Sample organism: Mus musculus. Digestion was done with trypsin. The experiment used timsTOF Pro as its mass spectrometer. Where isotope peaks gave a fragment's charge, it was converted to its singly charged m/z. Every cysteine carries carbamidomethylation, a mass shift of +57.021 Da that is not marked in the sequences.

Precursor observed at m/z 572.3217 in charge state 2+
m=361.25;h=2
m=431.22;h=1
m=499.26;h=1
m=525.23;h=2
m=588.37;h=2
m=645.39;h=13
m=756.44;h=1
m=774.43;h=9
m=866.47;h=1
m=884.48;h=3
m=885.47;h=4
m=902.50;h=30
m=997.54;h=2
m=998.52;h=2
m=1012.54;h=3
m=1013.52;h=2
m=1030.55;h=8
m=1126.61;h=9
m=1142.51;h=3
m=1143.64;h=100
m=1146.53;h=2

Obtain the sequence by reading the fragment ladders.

Precursor (2+) at m/z 572.3217: neutral mass 1142.629 Da.

Beginning at water plus a proton (19.018), read the y ions from the C-terminus:
y(n) 361.25: +342.23 = a gap, left open
y(n) 588.37: +227.12 = a gap (could be A + R, or L/I + N, or Q + V, in either order)
y(n) 645.39: +57.02 = G
y(n) 774.43: +129.04 = E
y(n) 902.50: +128.07 = Q
y(n) 1030.55: +128.05 = Q
Whole peptide (MH+) minus the last y ion: 113.09 = L/I

In the b series, reading runs from the N-terminus and begins at a proton (1.007):
b(n) 499.26: +498.25 = a gap, left open
b(n) 997.54: +498.28 = a gap, left open
Between the last b ion and the whole peptide (MH+ - H2O): 128.09 = K

The complement of y 361.25 lies 214.15 from b 997.54: a gap (could be L/I + T, in either order)

So far the sequence reads LQQEG<gap 227.12><gap 214.15>K, with masses in place of the unread parts. I and L are not distinguished.

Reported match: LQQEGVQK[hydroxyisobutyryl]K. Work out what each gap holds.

The gap of 227.12 is VQ, calculated 227.127.
The gap of 214.15 is K[hydroxyisobutyryl], calculated 214.132.
Calculated mass 1142.630 Da; observed 1142.629 Da.

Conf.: 0.90
Peak annotations:
y2 +K[hydroxyisobutyryl]K 361.25
y4 +VQ 588.37
y5 +G 645.39
y6 +E 774.43
y7 +Q 902.50
y8 +Q 1030.55
b4 499.26
b8 997.54
y6-H2O 756.44
y7-H2O 884.48
y7-NH3 885.47
y8-H2O 1012.54
y8-NH3 1013.52
p 1143.64